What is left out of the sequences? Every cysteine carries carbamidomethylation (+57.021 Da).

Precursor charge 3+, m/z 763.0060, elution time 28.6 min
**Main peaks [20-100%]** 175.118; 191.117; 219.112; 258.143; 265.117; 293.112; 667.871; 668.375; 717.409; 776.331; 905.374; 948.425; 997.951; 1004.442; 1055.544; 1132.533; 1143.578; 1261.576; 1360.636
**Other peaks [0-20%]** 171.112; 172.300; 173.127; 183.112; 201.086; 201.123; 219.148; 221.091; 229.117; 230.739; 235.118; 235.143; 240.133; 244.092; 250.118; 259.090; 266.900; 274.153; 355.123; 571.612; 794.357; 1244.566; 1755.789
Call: YEVEENYVEKVETM[+15.9949]EH[+15.9949]AR (70%)
Neutral mass: 2285.996 Da
Annotation: [(175.118, "y1 +R"), (776.331, "y6"), (905.374, "y7 +E"), (1004.442, "y8 +V"), (1132.533, "y9 +K"), (1261.576, "y10 +E"), (1360.636, "y11 +V"), (948.425, "y15^2+"), (997.951, "y16^2+ +V"), (293.112, "b2 +YE"), (265.117, "a2"), (201.123, "int EV-CO"), (229.117, "int EV"), (240.133, "int EK-H2O"), (244.092, "int EN"), (258.143, "int EK"), (259.090, "int EE")]

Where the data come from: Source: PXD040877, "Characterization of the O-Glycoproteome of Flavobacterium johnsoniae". This one is from Flavobacterium johnsoniae UW101. Sample details: strain: UW101; material: soluble fraction; extract: SDS-PAGE gel bands, trypsin digest. Enzyme: trypsin. The peptides were measured on Orbitrap Fusion Lumos.